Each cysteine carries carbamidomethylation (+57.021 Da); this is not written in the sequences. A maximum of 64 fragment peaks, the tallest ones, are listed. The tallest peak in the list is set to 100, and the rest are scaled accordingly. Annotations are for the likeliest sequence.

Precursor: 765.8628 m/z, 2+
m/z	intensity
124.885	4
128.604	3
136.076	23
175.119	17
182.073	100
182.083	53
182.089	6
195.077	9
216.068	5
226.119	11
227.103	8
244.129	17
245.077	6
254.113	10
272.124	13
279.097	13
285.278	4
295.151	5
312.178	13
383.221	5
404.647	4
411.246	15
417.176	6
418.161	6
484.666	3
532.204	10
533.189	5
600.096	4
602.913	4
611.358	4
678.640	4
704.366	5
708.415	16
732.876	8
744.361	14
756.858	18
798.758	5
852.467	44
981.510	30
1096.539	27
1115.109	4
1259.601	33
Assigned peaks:
mz,ion
175.119,y1 +R
312.178,y2 +H
411.246,y3 +V
611.358,y5 +SI
708.415,y6 +P
383.221,y7^2 +G
852.467,y8 +S
981.510,y9 +E
295.151,y2-NH3
532.204,b4-H2O
533.189,b4-NH3
756.858,precursor-H2O^2
136.076,immonium Y
Possible sequences: {"QEYEESGPSIVHR": "secure, 99%"}
Modified residues: none | Share of listed intensity explained: 35% | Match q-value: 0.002 | Neutral mass: 1529.711 Da

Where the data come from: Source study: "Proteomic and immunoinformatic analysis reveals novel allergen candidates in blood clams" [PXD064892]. The peptides come from proteins digested with trypsin. What were the spectra measured on? Orbitrap Exploris 240.